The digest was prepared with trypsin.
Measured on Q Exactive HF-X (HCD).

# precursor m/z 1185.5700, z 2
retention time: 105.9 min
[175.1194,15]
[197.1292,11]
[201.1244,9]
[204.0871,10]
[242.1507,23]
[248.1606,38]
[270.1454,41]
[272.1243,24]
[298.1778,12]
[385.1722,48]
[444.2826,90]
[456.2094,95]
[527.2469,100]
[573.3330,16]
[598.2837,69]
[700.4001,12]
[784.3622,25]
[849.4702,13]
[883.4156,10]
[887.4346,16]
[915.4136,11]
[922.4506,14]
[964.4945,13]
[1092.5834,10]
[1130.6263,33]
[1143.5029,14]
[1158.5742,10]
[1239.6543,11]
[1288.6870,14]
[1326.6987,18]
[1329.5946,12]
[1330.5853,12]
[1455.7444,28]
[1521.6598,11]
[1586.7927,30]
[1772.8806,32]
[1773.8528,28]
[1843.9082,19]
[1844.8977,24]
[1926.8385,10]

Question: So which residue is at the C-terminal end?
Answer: The residue is lysine (K).

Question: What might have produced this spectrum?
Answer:
- (+42.01)-AGVDAAAWMESFKDYLEPVTK, probability 99%

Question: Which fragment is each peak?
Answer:
int PV	197.1292
int VT	201.1244
a3	242.1507
y2	248.1606
b3	270.1454
int GVD	272.1243
int PVT	298.1778
b4	385.1722
y4	444.2826
b5	456.2094
b6	527.2469
y5	573.3330
b7	598.2837
b8	784.3622
y7	849.4702
b9	915.4136
y15 2+	922.4506
y8	964.4945
y9	1092.5834
y10	1239.6543
y11	1326.6987
y12	1455.7444
b14	1521.6598
y13	1586.7927
y14	1772.8806
y15	1843.9082
y15 M+1	1844.8977
b17	1926.8385

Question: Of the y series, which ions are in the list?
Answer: y2, y4, y5, y7, y8, y9, y10, y11, y12, y13, y14 and y15.

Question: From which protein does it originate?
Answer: Uncharacterized protein (Esi_0159_0041, D7FLE5), residues 2 to 22.